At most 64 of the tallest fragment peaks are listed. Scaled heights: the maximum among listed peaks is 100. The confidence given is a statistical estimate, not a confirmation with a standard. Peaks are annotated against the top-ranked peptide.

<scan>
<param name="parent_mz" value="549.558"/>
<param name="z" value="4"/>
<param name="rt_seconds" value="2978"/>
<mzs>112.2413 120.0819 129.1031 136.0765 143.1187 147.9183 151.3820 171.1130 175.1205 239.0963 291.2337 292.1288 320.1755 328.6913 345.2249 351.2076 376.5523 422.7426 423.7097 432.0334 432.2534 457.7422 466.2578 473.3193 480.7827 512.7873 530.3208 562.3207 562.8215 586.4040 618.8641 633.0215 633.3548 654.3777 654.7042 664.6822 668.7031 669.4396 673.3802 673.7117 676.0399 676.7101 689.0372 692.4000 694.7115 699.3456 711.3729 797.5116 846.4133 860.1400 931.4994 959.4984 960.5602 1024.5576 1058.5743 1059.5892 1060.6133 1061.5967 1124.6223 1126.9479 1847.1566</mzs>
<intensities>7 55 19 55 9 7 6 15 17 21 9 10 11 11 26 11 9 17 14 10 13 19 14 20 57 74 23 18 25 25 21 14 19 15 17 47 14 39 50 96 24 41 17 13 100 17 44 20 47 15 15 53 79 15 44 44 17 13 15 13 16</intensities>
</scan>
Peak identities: 120.0819 Imm-F | 136.0765 Imm-Y | 143.1187 a2 | 171.1130 b2 | 175.1205 y1 | 345.2249 y3 | 422.7426 y7-NH3++ | 473.3193 y4 | 480.7827 y8-CH4SO++ | 512.7873 y8++ | 530.3208 y9-CH4SO++ | 562.3207 y9++ | 586.4040 y5 | 618.8641 y10++ | 669.4396 y6-CH4SO | 692.4000 y11++ | 694.7115 y17+++ | 931.4994 a8 | 959.4984 b8 | 960.5602 y8-CH4SO | 1024.5576 y8
Call: LGEDRIQFLVYQM(ox)LKGLR
How sure: 99%
PTMs: oxidation on M13
Matched intensity: 46%
Protein's organism: Homo sapiens
Neutral mass: 2194.203 Da
Residues whose order the peaks leave open: E3-Q7, Y11-M13, G16-L17

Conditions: The sample under study is from Homo sapiens. Proteolysis was carried out with trypsin. Fragment ions were generated by HCD.